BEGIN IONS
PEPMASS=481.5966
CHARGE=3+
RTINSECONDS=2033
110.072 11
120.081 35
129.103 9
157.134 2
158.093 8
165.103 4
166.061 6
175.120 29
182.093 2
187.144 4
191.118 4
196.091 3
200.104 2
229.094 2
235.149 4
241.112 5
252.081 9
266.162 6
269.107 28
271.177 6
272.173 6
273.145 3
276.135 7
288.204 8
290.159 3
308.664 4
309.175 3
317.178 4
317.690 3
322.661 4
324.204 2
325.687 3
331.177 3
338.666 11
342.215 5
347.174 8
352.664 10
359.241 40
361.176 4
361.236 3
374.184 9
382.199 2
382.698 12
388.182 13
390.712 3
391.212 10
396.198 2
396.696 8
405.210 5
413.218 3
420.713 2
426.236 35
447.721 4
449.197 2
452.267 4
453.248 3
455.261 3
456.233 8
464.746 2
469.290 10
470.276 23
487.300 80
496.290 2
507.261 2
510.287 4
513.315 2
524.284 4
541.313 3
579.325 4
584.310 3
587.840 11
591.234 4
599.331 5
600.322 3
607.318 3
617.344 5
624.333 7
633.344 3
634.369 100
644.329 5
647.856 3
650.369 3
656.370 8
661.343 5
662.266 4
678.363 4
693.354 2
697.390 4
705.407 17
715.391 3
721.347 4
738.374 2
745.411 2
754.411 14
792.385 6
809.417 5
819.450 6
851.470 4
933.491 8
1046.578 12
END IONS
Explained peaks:
  634.369 y5
  487.300 y4
  359.241 y3
  120.081 imm F
  175.120 y1
  269.107 b2
  470.276 y4-NH3
  705.407 y6
  1046.578 y9
  110.072 imm H
  587.840 y10²⁺
  469.290 y4-H2O
  656.370 y11²⁺
  396.696 b7-NH3²⁺
  933.491 y8
  288.204 y2
  347.174 int(AFQ)
  158.093 y1-NH3
  624.333 b5
  276.135 int(FQ)
  271.177 y2-NH3
  266.162 int(HK)
  792.385 b7-NH3
  819.450 y7
  405.210 b7²⁺
  617.344 y5-NH3
  241.112 a2
  809.417 b7
  342.215 y3-NH3
  721.347 b6-NH3
  510.287 b4
  579.325 y10-NH3²⁺
  361.176 b6-NH3²⁺
  317.690 y5²⁺
  413.218 int(LNNA)
  309.175 y5-NH3²⁺
  647.856 y11-NH3²⁺
  738.374 b6
  229.094 int(NN)
  200.104 int(QA)
Candidates:
1. MHKLNNAFQALR - 99%
Calculated monoisotopic mass: 1441.7612 Da | Precursor error: +4.7 ppm | Bond coverage: 11 of 11 | Source protein: Class A basic helix-loop-helix protein 15 (BHLHA15, Q7RTS1) | Protein positions: 88-99 | Organism: Homo sapiens | Order taken from the database: none

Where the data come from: Taxonomy: Homo sapiens. Digestion enzyme: trypsin. Ion dissociation was performed by HCD.